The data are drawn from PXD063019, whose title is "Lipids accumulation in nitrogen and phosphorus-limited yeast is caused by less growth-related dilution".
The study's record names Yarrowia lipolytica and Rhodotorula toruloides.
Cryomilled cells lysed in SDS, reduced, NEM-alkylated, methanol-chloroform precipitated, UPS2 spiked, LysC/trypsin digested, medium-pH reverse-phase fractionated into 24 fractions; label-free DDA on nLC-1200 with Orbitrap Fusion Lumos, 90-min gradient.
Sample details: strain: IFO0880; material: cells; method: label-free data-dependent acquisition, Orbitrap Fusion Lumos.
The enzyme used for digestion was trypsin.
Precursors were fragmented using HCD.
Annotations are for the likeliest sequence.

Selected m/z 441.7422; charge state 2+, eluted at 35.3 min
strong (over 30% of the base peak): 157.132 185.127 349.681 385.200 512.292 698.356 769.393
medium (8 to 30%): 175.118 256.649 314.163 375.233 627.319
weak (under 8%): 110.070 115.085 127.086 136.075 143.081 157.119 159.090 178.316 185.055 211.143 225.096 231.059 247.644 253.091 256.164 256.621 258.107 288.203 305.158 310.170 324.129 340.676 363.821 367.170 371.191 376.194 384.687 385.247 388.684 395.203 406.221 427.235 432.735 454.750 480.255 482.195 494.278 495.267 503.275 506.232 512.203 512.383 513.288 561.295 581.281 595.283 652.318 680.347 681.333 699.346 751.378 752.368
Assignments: 110.070 -> immonium H, 115.085 -> int AA-CO, 143.081 -> int AA, 157.132 -> a2+, 175.118 -> y1+, 185.127 -> b2+, 225.096 -> int HS, 247.644 -> y4-H2O++, 253.091 -> int DH, 256.164 -> b3+, 256.649 -> y4++, 258.107 -> int AAD, 288.203 -> y2+, 305.158 -> y5-H2O++, 314.163 -> y5++, 324.129 -> int ADH, 340.676 -> y6-H2O++, 349.681 -> y6++, 371.191 -> b4+, 375.233 -> y3+, 376.194 -> y7-H2O++, 385.200 -> y7++, 432.735 -> precursor-H2O++, 494.278 -> y4-H2O+, 495.267 -> y4-NH3+, 512.292 -> y4+, 595.283 -> b6+, 627.319 -> y5+, 680.347 -> y6-H2O+, 681.333 -> y6-NH3+, 698.356 -> y6+, 751.378 -> y7-H2O+, 752.368 -> y7-NH3+, 769.393 -> y7+
Peptide call: IAADHSLR
Posterior probability: 0.99
Next best: n/a
Elemental formula: C37H63N13O12
Error: -2.3 ppm
Explained intensity: 90%
Bonds covered: 7 of 7
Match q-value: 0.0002
Termini: one end was not made by the enzyme
Residues the ladder does not order: none